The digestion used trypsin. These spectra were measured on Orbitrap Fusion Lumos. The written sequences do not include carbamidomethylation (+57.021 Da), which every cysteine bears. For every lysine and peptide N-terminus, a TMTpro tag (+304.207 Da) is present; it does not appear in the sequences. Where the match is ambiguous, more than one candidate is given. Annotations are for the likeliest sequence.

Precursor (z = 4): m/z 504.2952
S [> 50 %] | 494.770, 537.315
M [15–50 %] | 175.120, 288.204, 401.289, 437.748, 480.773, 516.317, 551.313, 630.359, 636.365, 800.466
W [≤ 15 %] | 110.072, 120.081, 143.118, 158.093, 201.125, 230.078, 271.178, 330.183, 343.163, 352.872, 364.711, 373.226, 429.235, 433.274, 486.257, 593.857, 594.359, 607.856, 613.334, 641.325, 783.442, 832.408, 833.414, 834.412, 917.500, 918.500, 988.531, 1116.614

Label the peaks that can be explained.
110.072 = imm. H, 120.081 = imm. F, 158.093 = y_1-NH3, 175.120 = y_1, 230.078 = int(ND), 271.178 = y_2-NH3, 288.204 = y_2, 330.183 = b_5^3, 343.163 = int(IND), 364.711 = b_3-NH3^2, 373.226 = b_3^2, 401.289 = y_3, 429.235 = b_4-NH3^2, 437.748 = b_4^2, 486.257 = b_5-NH3^2, 494.770 = b_5^2, 516.317 = y_4, 551.313 = b_6^2, 607.856 = b_7^2, 613.334 = y_5-NH3, 630.359 = y_5, 636.365 = b_8^2, 783.442 = y_7-NH3, 800.466 = y_7, 988.531 = b_5

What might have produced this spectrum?
FRHENIIGINDIIR, high

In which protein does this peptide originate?
Mitogen-activated protein kinase 1 (Mapk1, P63085), residues 76 to 89; number of other genes with the same peptide: 1.

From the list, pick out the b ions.
b3, b4, b5, b6, b7 and b8.

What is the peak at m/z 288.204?
m/z 288.204 is due to y_2, that is, the last 2 residues (IR), charge 1+.